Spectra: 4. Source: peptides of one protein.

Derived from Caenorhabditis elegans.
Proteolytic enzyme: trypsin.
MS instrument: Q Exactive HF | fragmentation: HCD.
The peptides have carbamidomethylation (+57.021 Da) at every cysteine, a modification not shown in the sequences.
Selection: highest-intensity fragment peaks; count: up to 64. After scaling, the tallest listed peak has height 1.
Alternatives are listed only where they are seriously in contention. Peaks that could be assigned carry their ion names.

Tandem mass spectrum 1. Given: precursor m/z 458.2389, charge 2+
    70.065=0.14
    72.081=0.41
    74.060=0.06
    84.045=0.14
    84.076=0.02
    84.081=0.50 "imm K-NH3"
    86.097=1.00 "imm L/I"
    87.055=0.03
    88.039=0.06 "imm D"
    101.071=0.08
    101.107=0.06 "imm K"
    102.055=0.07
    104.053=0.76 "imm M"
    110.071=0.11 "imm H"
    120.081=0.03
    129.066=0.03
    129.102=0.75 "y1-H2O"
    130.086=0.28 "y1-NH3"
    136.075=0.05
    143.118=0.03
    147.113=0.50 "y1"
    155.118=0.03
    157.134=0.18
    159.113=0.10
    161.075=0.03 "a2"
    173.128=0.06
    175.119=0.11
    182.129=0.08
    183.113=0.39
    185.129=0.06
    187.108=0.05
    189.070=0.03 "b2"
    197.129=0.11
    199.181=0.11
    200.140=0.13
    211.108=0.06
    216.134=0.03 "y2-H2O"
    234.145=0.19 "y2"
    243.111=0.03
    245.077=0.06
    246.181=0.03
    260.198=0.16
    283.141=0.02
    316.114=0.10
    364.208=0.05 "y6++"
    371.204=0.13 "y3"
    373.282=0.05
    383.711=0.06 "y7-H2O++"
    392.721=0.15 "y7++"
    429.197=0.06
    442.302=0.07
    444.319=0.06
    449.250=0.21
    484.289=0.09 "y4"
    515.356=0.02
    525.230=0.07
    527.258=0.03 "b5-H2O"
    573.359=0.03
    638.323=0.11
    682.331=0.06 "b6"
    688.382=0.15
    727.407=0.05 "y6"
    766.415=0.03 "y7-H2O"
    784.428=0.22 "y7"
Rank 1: MGDKIHSK (high, 99%)

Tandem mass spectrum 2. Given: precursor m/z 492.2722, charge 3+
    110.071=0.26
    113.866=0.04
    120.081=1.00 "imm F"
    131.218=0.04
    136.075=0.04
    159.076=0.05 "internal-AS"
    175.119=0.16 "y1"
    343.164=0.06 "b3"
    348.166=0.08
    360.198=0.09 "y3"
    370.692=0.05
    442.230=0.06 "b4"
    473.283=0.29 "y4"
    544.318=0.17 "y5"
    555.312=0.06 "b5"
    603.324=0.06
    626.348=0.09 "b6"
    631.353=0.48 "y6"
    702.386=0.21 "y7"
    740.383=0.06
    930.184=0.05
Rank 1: QDVVIAFASALNAR (high, 99%)

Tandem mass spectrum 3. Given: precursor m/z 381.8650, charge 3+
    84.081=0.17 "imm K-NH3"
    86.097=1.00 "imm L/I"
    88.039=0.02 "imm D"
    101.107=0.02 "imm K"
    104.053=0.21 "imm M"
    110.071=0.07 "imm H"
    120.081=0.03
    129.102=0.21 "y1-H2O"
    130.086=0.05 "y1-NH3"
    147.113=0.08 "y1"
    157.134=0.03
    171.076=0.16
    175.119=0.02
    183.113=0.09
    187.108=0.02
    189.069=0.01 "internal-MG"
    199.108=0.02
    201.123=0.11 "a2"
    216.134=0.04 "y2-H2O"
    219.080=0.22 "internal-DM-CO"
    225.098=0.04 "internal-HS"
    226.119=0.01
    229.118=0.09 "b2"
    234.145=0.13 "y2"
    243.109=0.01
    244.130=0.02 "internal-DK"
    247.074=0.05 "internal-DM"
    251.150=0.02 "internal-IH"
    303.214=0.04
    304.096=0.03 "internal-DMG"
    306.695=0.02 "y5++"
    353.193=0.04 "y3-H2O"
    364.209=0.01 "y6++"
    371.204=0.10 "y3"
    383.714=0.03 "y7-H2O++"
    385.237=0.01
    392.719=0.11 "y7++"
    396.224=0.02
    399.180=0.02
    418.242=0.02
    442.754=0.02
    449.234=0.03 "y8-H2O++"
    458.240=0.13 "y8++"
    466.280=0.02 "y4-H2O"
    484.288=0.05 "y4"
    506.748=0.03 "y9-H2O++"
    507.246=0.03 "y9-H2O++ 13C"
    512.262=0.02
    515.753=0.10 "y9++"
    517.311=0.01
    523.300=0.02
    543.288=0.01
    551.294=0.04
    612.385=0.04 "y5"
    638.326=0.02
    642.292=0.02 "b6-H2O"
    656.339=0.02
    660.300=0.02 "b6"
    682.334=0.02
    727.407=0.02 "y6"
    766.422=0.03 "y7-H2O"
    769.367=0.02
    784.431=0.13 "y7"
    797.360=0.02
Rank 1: LDMGDKIHSK (high, 99%)

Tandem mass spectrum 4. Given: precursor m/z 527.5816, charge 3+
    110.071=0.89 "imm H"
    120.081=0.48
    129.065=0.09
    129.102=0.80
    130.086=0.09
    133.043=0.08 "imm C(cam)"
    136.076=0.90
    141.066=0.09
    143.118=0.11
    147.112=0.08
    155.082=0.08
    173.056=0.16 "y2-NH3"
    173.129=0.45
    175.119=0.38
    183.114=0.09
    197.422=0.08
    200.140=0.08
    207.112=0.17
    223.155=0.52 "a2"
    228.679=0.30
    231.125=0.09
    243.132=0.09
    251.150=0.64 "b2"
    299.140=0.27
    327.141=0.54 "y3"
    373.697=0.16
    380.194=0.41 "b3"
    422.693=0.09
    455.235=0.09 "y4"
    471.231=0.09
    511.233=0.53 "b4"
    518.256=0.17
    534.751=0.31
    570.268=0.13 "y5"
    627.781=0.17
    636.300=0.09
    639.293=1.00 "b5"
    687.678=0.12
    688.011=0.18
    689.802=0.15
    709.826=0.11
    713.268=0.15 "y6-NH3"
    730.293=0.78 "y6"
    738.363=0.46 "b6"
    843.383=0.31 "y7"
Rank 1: HIEMQVLCDKHGN (high, 99%)

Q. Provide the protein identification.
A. Propionyl-CoA carboxylase alpha chain, mitochondrial (pcca-1, Q19842).

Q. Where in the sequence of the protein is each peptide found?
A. LDMGDKIHSK (158-167), MGDKIHSK (160-167), HIEMQVLCDKHGN (255-267), QDVVIAFASALNAR (508-521).

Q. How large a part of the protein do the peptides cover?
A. Coverage = 37/724 residues = 5%.